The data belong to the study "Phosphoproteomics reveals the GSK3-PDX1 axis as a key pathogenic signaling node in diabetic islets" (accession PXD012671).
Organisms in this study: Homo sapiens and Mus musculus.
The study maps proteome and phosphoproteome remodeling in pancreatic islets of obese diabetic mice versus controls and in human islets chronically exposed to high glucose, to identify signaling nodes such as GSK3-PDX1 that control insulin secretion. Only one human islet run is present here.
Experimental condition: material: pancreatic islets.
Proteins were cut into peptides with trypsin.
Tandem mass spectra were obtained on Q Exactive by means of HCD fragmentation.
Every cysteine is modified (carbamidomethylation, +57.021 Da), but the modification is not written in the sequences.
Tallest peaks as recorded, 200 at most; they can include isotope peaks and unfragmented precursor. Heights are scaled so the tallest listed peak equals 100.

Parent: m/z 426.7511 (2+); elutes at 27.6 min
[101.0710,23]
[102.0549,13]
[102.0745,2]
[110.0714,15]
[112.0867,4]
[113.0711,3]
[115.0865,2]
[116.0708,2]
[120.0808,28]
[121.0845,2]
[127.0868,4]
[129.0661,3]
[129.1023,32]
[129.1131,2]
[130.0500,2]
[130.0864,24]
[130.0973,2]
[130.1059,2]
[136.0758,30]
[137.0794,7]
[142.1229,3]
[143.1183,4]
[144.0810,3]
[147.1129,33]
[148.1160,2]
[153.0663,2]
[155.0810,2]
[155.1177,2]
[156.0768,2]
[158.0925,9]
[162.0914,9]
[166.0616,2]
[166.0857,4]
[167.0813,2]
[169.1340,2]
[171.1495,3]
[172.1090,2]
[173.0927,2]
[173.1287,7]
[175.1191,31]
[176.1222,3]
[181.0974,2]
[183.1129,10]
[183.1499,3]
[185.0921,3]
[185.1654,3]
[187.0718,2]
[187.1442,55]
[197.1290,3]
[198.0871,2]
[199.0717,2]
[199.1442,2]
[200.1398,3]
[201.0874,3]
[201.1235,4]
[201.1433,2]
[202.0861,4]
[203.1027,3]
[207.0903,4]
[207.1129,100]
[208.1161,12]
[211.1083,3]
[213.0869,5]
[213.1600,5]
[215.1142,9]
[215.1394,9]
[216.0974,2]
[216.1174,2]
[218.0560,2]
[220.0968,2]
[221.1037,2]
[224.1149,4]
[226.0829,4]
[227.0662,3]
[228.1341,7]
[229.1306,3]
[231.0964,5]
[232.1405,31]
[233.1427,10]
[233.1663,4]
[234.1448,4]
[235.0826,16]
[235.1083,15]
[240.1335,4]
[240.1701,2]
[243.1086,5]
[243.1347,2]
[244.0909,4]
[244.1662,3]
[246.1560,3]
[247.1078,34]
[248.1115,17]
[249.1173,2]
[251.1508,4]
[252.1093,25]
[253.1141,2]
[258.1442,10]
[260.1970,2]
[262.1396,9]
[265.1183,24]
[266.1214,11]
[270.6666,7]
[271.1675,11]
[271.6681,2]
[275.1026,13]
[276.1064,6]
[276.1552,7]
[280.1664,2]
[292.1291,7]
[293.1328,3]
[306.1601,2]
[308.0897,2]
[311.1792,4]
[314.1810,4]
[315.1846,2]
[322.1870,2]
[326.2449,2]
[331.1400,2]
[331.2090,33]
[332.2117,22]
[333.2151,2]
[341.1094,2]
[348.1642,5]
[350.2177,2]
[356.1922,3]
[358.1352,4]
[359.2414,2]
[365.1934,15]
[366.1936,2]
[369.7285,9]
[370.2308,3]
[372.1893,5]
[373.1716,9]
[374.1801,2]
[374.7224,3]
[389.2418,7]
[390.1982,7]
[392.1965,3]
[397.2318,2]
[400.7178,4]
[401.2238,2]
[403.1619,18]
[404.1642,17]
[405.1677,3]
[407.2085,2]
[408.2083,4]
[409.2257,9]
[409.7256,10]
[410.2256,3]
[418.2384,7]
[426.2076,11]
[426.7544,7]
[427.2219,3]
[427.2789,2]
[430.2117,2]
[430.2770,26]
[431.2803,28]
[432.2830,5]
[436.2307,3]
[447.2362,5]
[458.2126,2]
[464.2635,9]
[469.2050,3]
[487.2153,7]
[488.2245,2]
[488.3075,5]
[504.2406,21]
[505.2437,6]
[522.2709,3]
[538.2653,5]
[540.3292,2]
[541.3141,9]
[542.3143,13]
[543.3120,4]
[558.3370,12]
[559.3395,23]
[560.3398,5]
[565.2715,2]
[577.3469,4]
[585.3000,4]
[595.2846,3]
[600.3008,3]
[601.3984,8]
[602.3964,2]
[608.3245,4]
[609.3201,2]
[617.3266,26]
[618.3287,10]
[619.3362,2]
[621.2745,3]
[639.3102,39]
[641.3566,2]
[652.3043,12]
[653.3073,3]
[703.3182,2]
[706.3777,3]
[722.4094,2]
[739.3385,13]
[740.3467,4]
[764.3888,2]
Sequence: NHLVLEK
Probability correct: 99%
PTMs: none
Elemental formula: C38H65N11O11
Monoisotopic mass: 851.4865 Da
Precursor error: +1.3 ppm
Matched intensity: 20%
Bond coverage: 6 of 6
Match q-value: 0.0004
Residues the ladder does not order: none
Peak identities: 102.0549 immonium E, 110.0714 immonium H, 129.1023 y1-H2O, 130.0864 y1-NH3, 147.1129 y1, 148.1160 y1 M+1, 224.1149 a2, 235.0826 b2-NH3, 252.1093 b2, 253.1141 b2 M+1, 258.1442 y2-H2O, 276.1552 y2, 348.1642 b3-NH3, 365.1934 b3, 366.1936 b3 M+1, 369.7285 y6++, 370.2308 y6++ M+1, 389.2418 y3, 418.2384 p-NH3++, 426.7544 p++, 447.2362 b4-NH3, 464.2635 b4, 488.3075 y4, 559.3395 b5-H2O, 560.3398 b5-H2O M+1, 577.3469 b5, 601.3984 y5, 602.3964 y5 M+1